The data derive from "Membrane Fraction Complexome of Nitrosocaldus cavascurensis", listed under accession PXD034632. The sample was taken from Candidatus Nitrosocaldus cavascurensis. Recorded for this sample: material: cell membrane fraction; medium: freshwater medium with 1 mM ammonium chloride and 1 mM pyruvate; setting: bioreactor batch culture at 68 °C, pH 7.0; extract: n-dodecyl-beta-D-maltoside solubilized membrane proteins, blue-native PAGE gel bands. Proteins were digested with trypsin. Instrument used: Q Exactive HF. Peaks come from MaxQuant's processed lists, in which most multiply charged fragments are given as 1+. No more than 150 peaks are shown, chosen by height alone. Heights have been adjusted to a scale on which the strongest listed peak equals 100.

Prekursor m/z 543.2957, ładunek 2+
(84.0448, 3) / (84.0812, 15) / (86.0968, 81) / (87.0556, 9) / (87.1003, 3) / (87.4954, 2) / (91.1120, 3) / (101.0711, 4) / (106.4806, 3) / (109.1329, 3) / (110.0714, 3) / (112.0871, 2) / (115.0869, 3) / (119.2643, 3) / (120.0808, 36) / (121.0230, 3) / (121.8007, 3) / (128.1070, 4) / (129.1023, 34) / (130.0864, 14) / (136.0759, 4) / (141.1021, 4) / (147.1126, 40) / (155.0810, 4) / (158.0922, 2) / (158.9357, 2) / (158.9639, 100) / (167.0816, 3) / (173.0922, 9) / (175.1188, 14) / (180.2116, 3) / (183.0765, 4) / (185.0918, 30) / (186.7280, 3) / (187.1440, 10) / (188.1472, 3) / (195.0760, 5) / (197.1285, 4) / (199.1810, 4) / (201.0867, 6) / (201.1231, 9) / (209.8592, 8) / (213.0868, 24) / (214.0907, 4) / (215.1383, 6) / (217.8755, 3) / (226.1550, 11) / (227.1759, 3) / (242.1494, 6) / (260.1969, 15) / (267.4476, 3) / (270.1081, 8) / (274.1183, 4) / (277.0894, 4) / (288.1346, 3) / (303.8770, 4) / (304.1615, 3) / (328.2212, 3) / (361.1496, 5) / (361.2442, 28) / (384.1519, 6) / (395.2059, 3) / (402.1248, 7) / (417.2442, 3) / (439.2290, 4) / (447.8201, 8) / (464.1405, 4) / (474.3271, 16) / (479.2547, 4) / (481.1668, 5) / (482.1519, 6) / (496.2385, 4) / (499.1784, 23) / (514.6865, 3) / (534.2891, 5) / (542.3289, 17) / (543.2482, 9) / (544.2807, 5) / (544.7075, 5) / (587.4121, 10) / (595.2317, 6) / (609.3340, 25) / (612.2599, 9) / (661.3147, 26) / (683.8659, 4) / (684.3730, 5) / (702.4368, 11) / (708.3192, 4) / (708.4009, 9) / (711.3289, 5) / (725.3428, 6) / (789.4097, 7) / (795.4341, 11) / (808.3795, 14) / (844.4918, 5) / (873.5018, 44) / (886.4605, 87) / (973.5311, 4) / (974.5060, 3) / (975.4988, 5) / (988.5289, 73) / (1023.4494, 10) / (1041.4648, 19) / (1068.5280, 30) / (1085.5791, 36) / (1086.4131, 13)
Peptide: PDGNDILTIK 99%
Mods: none; Chemical formula: C47H80N12O17; Calculated mass: 1084.5764 Da; Explained intensity: 47%; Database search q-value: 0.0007; Termini: one end was not made by the enzyme; Residues whose order the peaks leave open: none
Fragment ions:
y1 147.1126
y2 260.1969
y3 361.2442
y4 474.3271
y5 587.4121
y6 702.4368
y8 873.5018
y9 988.5289
b2 213.0868
b3 270.1081
b4 384.1519
b5 499.1784
b6 612.2599
b7 725.3428
y1-H2O 129.1023
y1-NH3 130.0864
b2-H2O 195.0760
b5-H2O 481.1668
b5-NH3 482.1519
b6-NH3 595.2317
b7-NH3 708.3192
b8-H2O 808.3795
a2 185.0918
prec-H2O++ 534.2891
prec 1085.5791
int. ILT 328.2212
int. DGND 402.1248
immonium K-NH3 84.0812
immonium L/I 86.0968
immonium N 87.0556
immonium L/I isotope 87.1003
b2 isotope 214.0907